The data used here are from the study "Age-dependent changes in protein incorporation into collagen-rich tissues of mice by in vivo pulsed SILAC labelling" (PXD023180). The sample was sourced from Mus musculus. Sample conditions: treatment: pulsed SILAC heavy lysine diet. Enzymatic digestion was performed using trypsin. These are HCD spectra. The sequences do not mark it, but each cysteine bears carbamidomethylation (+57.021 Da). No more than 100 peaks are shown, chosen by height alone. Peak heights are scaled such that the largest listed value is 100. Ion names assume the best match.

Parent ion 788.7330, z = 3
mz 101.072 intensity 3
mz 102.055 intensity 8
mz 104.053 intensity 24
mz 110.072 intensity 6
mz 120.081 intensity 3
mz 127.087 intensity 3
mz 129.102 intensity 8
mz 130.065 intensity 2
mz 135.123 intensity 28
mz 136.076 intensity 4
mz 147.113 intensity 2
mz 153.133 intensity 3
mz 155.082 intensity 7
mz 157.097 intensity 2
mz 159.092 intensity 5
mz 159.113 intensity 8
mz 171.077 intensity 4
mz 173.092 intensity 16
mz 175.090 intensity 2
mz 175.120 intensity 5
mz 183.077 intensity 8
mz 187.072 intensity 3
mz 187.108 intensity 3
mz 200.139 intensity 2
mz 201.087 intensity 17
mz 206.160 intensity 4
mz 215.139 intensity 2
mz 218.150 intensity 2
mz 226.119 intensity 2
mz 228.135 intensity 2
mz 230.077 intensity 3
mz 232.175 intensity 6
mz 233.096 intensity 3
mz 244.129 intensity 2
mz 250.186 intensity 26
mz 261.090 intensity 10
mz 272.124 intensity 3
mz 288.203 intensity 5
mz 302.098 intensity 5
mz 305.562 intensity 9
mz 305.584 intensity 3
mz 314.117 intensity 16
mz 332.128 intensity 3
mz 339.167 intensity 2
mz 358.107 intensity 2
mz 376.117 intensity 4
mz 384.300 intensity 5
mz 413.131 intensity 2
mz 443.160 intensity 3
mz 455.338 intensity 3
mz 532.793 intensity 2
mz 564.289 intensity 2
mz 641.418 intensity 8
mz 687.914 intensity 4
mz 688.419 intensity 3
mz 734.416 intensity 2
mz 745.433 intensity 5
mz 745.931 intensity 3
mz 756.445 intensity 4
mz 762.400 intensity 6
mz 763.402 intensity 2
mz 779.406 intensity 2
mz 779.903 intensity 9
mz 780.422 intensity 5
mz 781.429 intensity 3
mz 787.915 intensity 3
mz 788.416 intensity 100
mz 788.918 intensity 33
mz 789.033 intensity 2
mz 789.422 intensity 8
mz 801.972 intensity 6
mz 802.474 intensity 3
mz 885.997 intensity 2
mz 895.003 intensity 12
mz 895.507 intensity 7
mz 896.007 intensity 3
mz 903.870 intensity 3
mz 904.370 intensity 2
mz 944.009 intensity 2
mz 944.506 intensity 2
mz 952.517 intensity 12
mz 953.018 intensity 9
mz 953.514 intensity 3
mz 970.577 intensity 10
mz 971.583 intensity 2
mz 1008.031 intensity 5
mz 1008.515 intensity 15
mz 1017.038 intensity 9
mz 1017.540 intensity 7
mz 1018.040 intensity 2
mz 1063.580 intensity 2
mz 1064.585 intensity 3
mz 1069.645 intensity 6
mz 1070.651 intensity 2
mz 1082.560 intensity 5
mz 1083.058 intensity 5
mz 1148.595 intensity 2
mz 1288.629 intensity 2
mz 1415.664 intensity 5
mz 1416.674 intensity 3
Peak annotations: a1 102.055 | Imm-M 104.053 | y1-H2O 135.123 | y1 153.133 | Imm-W 159.092 | a2 173.092 | b2-H2O 183.077 | internal GE 187.072 | b2 201.087 | internal AK(+6) 206.160 | internal TL 215.139 | y2-H2O 232.175 | internal ME-CO 233.096 | y2 250.186 | internal ME 261.090 | internal EDG 302.098 | b3-H2O 314.117 | b3 332.128 | internal MED-H2O 358.107 | internal MED 376.117 | y3 384.300 | b4-H2O 443.160 | y4 455.338 | y5 641.418 | y12 2+ 687.914 | y12 2+ M+1 688.419 | y13 2+ 745.433 | y13 2+ M+1 745.931 | y6 756.445 | y14 2+ 801.972 | y14 2+ M+1 802.474 | y16-H2O 2+ 885.997 | y16 2+ 895.003 | y16 2+ M+1 895.507 | y16 2+ M+2 896.007 | y17-NH3 2+ 944.009 | y17-NH3 2+ M+1 944.506 | y17 2+ 952.517 | y17 2+ M+1 953.018 | y17 2+ M+2 953.514 | y8 970.577 | y8 M+1 971.583 | y18-H2O 2+ 1008.031 | y18 2+ 1017.038 | y18 2+ M+1 1017.540 | y18 2+ M+2 1018.040 | y9 1069.645 | y9 M+1 1070.651 | y19 2+ 1082.560 | y19 2+ M+1 1083.058
Sequence: EAMEDGEIDGNK(+6)VTLDWAK(+6)PK(+6)
Assignment confidence: almost certain
Modified residues: a heavy SILAC label on K12, a heavy SILAC label on K19 and a heavy SILAC label on K21
Theoretical neutral mass: 2363.1813 Da
Precursor error: -1.8 ppm
Backbone bonds with an ion: 15 of 20
Taxon: Mus musculus
Observed mass: 2363.177 Da